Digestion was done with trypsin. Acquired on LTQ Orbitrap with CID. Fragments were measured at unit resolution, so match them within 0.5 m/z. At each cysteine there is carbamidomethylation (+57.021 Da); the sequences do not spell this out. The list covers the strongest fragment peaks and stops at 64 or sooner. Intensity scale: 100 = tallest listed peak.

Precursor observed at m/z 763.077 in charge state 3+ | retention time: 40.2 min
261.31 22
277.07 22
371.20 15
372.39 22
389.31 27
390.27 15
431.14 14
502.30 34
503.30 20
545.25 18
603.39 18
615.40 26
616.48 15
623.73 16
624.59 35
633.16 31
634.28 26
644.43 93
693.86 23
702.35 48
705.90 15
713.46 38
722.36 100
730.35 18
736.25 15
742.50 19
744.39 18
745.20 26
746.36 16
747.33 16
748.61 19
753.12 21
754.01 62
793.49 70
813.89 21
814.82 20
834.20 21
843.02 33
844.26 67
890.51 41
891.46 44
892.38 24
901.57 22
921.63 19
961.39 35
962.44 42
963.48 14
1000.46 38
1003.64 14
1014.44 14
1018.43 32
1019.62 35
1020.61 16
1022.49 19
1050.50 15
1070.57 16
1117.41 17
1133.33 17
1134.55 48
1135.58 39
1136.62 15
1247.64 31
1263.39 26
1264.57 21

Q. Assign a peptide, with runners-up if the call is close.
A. FGDLAVVAAGVPLGVQGNTNM[Oxidation]IK
Posterior probability: 99%

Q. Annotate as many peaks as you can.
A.
y4^2	261.31
b6	603.39
y12^2	644.43
y13^2	693.86
b7	702.35
y14^2	722.36
y6	736.25
y7 or y16^2	793.49
y17^2	843.02
b9	844.26
b10	901.57
y8	921.63
b11	1000.46
b21^2	1014.44
y22^2	1070.57

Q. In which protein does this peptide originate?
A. Pyruvate kinase (pyk, A0A5D0WHD3, Acetobacterium wieringae), residues 443 to 465.

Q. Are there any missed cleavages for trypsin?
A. No, none.

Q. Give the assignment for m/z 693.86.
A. m/z 693.86 is identified as y13^2, representing the last 13 residues (VPLGVQGNTNMIK), charge 2+.

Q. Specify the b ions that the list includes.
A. b6, b7, b9, b10, b11 and b21.